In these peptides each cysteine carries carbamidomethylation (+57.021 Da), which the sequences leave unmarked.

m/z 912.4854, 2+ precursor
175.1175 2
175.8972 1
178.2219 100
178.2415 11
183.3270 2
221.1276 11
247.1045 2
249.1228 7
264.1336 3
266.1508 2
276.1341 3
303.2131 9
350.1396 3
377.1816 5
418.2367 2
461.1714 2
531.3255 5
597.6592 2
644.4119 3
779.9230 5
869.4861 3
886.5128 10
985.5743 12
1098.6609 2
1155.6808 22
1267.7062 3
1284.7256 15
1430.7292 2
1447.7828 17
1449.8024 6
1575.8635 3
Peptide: TFQYEGLVNQIIDRK [99%]
Mods: none
Molecular formula: C82H130N22O25
Calculated monoisotopic mass: 1822.9577 Da
Mass error: -0.8 ppm
Matched intensity: 50%
Protein match: Small ribosomal subunit protein uS4c (rps4, P56799)
Species: Arabidopsis thaliana
Measured neutral mass: 1822.956 Da
Cleavage: one end was not made by the enzyme
Order not fixed by the main ion series: T1-F2, N9-Q10, R14-K15
Assigned peaks: 221.13 [a2], 249.12 [b2], 276.13 [FQ internal], 303.21 [y2], 377.18 [b3], 418.24 [y3], 531.33 [y4], 644.41 [y5], 779.92 [y13-NH3²⁺], 869.49 [y7-NH3], 886.51 [y7], 985.57 [y8], 1098.66 [y9], 1155.68 [y10], 1267.71 [y11-NH3], 1284.73 [y11], 1447.78 [y12], 1575.86 [y13]

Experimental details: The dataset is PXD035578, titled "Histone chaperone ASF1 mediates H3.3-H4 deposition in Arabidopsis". The sample analysed here came from Arabidopsis thaliana. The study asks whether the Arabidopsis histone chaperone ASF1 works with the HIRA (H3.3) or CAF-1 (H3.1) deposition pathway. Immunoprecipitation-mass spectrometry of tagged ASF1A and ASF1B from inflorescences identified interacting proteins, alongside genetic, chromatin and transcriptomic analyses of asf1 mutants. Sample conditions: strain: Col-0; method: IP-MS, 140 min gradient, Orbitrap. Proteins were subjected to digestion with trypsin. Peptides were fragmented with HCD.